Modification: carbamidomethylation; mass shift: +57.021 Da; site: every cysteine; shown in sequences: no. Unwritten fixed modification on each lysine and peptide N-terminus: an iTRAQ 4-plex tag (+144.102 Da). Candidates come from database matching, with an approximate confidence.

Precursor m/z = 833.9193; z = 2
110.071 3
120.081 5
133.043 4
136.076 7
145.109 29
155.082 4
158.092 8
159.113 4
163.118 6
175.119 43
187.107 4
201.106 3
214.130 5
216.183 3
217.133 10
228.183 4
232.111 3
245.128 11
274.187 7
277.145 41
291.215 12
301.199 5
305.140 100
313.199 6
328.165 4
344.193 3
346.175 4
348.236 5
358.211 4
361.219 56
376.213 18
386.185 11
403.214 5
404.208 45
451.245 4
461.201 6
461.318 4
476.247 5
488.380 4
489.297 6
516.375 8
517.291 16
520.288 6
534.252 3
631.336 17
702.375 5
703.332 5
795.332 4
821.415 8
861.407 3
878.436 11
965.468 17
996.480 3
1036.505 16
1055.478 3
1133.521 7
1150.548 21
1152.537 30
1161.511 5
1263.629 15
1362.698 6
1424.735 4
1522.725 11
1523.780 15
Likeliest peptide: CVINASGPFTDSVR
Confidence in the match: confident, 99%
Intensity explained: 75%
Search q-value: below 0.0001
Protein match: Glycerol-3-phosphate dehydrogenase, mitochondrial (Gpd2, Q64521)
Residues: 285-298
Ion assignments: 175.119 (y(1)), 274.187 (y(2)), 361.219 (y(3)), 476.247 (y(4)), 821.415 (y(7)), 878.436 (y(8)), 965.468 (y(9)), 1036.505 (y(10)), 1150.548 (y(11)), 1263.629 (y(12)), 1362.698 (y(13)), 305.140 (b(1)), 404.208 (b(2)), 517.291 (b(3)), 631.336 (b(4)), 702.375 (b(5)), 158.092 (y(1)-NH3), 344.193 (y(3)-NH3), 861.407 (y(8)-NH3), 1133.521 (y(11)-NH3), 277.145 (a(1)), 376.213 (a(2)), 489.297 (a(3)), 155.082 (GP internal), 159.113 (SV-CO internal), 187.107 (SV internal), 217.133 (PF-CO internal), 245.128 (PF internal), 328.165 (PFT-H2O internal), 346.175 (PFT internal), 461.201 (PFTD internal), 120.081 (imm. F), 133.043 (imm. C(cam)), 145.109 (whole tag)

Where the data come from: Sample species: Mus musculus. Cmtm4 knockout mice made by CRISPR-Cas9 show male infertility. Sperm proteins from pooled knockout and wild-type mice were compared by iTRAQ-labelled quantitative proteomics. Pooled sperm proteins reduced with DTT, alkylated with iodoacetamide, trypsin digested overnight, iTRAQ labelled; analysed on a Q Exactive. The sample: material: sperm; itraq mix: Cmtm4 knockout and wild type. Proteolysis was carried out with trypsin. The instrument in this experiment was Q Exactive.